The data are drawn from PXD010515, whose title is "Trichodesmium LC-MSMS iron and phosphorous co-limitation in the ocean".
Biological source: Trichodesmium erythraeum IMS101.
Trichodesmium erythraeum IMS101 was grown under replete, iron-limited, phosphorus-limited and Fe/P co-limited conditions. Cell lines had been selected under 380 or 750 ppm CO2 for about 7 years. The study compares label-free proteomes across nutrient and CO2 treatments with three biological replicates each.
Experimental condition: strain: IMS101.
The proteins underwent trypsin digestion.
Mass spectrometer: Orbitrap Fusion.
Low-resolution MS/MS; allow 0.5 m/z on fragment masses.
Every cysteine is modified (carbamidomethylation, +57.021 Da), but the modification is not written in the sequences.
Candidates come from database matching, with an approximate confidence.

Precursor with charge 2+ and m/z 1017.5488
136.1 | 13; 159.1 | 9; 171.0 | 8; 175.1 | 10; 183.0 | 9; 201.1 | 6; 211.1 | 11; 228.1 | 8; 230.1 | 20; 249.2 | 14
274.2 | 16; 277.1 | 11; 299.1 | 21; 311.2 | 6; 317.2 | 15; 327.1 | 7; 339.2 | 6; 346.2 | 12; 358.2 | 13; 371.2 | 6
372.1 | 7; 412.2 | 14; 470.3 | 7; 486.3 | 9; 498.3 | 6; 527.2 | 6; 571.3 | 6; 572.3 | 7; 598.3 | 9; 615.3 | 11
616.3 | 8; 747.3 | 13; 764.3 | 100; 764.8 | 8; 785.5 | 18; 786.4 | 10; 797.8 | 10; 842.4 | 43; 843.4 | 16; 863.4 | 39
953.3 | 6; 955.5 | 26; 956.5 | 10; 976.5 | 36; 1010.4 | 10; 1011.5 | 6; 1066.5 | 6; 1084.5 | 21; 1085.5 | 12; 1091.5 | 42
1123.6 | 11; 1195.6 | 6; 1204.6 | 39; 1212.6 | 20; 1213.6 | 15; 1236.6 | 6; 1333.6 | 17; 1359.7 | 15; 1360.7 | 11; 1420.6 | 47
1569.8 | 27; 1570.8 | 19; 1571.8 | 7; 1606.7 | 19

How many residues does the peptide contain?
Peptide length = 18 residues.

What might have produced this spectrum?
YLSTPLFQELGPTLAEVR (0.99)

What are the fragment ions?
175.1,y1
249.2,a2
274.2,y2
277.1,b2
346.2,b3-H2O
785.5,y7
786.4,y7 M+1
842.4,y8
843.4,y8 M+1
955.5,y9
956.5,y9 M+1
1066.5,y10-H2O
1084.5,y10
1085.5,y10 M+1
1195.6,y11-NH3
1212.6,y11
1213.6,y11 M+1
1359.7,y12
1360.7,y12 M+1
1569.8,y14
1570.8,y14 M+1